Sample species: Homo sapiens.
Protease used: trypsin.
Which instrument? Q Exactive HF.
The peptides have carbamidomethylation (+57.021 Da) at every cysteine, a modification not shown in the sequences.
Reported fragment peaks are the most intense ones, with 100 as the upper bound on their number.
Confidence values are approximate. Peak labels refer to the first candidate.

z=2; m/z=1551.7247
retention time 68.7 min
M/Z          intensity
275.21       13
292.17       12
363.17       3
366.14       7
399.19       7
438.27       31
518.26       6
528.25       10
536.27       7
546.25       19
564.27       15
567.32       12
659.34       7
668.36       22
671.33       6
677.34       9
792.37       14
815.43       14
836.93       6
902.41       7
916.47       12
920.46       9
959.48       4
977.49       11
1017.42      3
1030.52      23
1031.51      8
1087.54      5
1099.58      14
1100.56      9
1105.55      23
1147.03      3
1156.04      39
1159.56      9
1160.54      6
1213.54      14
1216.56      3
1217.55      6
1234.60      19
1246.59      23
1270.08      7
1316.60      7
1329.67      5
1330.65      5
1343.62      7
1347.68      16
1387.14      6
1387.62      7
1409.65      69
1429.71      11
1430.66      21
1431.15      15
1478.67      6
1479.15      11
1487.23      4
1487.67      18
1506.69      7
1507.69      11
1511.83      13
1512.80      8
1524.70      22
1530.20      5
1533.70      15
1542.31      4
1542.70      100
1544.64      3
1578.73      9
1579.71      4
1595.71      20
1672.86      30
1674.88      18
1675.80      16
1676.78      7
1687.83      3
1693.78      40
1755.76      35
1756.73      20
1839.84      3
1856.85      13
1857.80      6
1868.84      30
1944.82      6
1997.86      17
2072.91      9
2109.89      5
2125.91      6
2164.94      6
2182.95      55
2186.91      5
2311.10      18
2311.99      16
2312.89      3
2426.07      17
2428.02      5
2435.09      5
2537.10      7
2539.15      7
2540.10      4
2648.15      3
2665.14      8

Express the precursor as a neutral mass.
Neutral mass: 3101.435 Da; formula: (m/z − 1.00728) × 2.

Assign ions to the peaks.
275.21	y2 +KK
438.27	y3 +Y
567.32	y4 +E
668.36	y5 +T
815.43	y6 +F
916.47	y7 +T
1030.52	y8 +N
1159.56	y9 +E
1246.59	y10 +S
1409.65	y11 +Y
1524.70	y12 +D
1595.71	y13 +A
1755.76	y14 +C
1868.84	y15 +L
1997.86	y16 +E
2125.91	y17 +Q
2182.95	y18 +G
2311.10	y19 +K
1156.04	y19++
2426.07	y20 +D
1213.54	y20++
2539.15	y21 +I
1270.08	y21++
1343.62	y22++ +F
1387.14	y23++ +S
1430.66	y24++ +S
564.27	b5
677.34	b6 +I
792.37	b7 +D
920.46	b8 +K
977.49	b9 +G
1105.55	b10 +Q
1234.60	b11 +E
1347.68	b12 +L
1507.69	b13 +C
1578.73	b14 +A
1693.78	b15 +D
1856.85	b16 +Y
2072.91	b18 +SE
2435.09	b21 +NTF
2665.14	b23 +TE
1478.67	b25++ +YK
1506.69	y12-H2O
2164.94	y18-H2O
1147.03	y19-H2O++
399.19	b4-H2O
546.25	b5-H2O
659.34	b6-H2O
959.48	b9-H2O
1087.54	b10-H2O
1216.56	b11-H2O
1217.55	b11-NH3
1329.67	b12-H2O
1330.65	b12-NH3
1676.78	b15-NH3
1839.84	b16-NH3
2648.15	b23-NH3
536.27	a5
1542.70	p-H2O++
292.17	YK internal
363.17	NTF internal

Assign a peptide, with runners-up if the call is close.
ELSSFIDKGQELCADYSENTFTEYKK
Probability correct: 0.90

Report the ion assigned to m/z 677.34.
m/z 677.34 is labelled b6, which refers to the first 6 residues (ELSSFI), charge 1+.

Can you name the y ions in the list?
y2, y3, y4, y5, y6, y7, y8, y9, y10, y11, y12, y13, y14, y15, y16, y17, y18, y19, y20, y21, y22, y23 and y24.

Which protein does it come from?
Vitamin D-binding protein (GC, P02774), residues 395 to 420.